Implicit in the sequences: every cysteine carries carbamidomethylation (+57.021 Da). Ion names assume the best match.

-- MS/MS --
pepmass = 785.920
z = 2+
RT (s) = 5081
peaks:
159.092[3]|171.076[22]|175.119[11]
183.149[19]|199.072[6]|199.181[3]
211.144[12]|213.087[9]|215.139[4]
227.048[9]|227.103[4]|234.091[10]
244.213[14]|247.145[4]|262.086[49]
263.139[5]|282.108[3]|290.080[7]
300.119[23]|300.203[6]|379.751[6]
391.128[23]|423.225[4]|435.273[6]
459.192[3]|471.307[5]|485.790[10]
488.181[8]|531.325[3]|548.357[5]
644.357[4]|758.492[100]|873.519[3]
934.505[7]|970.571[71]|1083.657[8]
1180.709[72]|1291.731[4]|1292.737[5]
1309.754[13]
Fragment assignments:
* 175.119 = y1
* 435.273 = y3
* 548.357 = y4
* 758.492 = y6
* 379.751 = y6²⁺
* 873.519 = y7
* 970.571 = y8
* 485.790 = y8²⁺
* 1083.657 = y9
* 1180.709 = y10
* 1309.754 = y11
* 262.086 = b2
* 391.128 = b3
* 488.181 = b4
* 531.325 = y4-NH3
* 1291.731 = y11-H2O
* 1292.737 = y11-NH3
* 234.091 = a2
* 183.149 = int. PL-CO
* 211.144 = int. PL
* 213.087 = int. PD
* 227.103 = int. EP
* 290.080 = int. CE
* 423.225 = int. PLPD
Ranking:
#1 TCEPLPDPIIFLR, 0.99
Mods: only the fixed ones | Formula: C72H115N17O20S | Theoretical neutral mass: 1569.8225 Da | Matched intensity: 79% | Observed mass: 1569.825 Da | Residues the ladder does not order: T1-C2, P8-I9, F11-L12

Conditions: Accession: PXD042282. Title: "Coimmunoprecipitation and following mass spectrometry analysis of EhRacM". The sample was taken from Entamoeba histolytica HM-1:IMSS. The sample: strain: HM-1:IMSS; material: trophozoites; genotype: HA-EhRacM overexpression; treatment: DSP crosslinking; medium: BIS medium; extract: anti-HA co-immunoprecipitation eluate. The sample was digested using trypsin. Mass spectrometer: Orbitrap Fusion Lumos.